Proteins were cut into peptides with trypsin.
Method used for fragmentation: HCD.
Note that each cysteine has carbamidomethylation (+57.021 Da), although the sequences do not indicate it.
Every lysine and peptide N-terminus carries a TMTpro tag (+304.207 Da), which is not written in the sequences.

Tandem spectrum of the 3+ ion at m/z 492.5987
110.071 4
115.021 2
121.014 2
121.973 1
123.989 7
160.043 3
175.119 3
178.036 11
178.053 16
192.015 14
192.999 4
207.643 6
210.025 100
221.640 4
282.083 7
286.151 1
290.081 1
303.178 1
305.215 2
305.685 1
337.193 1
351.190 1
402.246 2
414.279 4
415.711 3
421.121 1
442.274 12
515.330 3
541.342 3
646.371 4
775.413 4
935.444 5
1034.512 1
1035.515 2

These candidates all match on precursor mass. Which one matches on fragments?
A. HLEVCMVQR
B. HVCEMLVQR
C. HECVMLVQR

B
Totals of matched b and y ions: 6 for A, 13 for B and 9 for C.

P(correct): 99%
Peak labels:
immonium H: 110.071
y1: 175.119
b1^2: 221.640
y2-NH3: 286.151
y2: 303.178
whole tag: 305.215
b3^2: 351.190
y3: 402.246
a1: 414.279
b4^2: 415.711
internal-CEM: 421.121
b1: 442.274
y4: 515.330
b2: 541.342
y5: 646.371
y6: 775.413
y7: 935.444
y8: 1034.512
y8 13C: 1035.515